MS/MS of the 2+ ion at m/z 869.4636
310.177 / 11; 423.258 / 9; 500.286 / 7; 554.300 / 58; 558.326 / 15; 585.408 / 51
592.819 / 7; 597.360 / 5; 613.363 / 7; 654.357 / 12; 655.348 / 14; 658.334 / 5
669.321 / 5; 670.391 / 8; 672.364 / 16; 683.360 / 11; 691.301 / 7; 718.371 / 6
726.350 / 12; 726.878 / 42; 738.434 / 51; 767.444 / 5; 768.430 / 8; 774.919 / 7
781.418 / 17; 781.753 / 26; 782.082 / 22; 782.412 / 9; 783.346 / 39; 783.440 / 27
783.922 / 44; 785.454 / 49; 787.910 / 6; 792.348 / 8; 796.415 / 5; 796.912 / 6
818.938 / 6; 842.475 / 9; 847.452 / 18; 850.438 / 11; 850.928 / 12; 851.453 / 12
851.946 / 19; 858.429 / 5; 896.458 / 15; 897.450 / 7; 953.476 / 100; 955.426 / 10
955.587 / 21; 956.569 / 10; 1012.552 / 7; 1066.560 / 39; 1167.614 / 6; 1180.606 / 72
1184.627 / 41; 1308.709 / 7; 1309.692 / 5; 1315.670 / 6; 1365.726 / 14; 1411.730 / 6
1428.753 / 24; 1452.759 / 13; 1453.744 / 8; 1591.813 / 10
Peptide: TALSGKNIGLGGDMLYK, firm
Modified residues: none | Formula: C76H128N20O24S | Error: -0.3 ppm | Share of listed intensity explained: 59% | Cleavages seen: 14 of 16 | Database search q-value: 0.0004 | Residues the ladder does not order: A2-L3, L10-G11
Peak labels:
* 310.177 = y2
* 423.258 = y3
* 554.300 = y4
* 669.321 = y5
* 726.350 = y6
* 896.458 = y8
* 953.476 = y9
* 1066.560 = y10
* 1180.606 = y11
* 1308.709 = y12
* 1365.726 = y13
* 683.360 = y13^2
* 1452.759 = y14
* 726.878 = y14^2
* 818.938 = y16^2
* 558.326 = b6
* 672.364 = b7
* 785.454 = b8
* 842.475 = b9
* 1184.627 = b13
* 592.819 = b13^2
* 1315.670 = b14
* 658.334 = b14^2
* 1428.753 = b15
* 1591.813 = b16
* 796.415 = b16^2
* 718.371 = y14-NH3^2
* 774.919 = y15-NH3^2
* 654.357 = b7-H2O
* 655.348 = b7-NH3
* 767.444 = b8-H2O
* 768.430 = b8-NH3
* 1167.614 = b13-NH3
* 1411.730 = b15-NH3
* 787.910 = b16-NH3^2
* 796.912 = b16^2+i

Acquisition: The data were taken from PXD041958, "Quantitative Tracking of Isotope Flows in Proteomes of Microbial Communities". Recorded for this sample: organism: acid mine drainage microbial community; material: biofilm; time: time point 0; setting: laboratory bioreactor, 40 °C, aerobic. The sample was digested using trypsin. Instrument used: LTQ Orbitrap Velos. Fragmentation used: CID.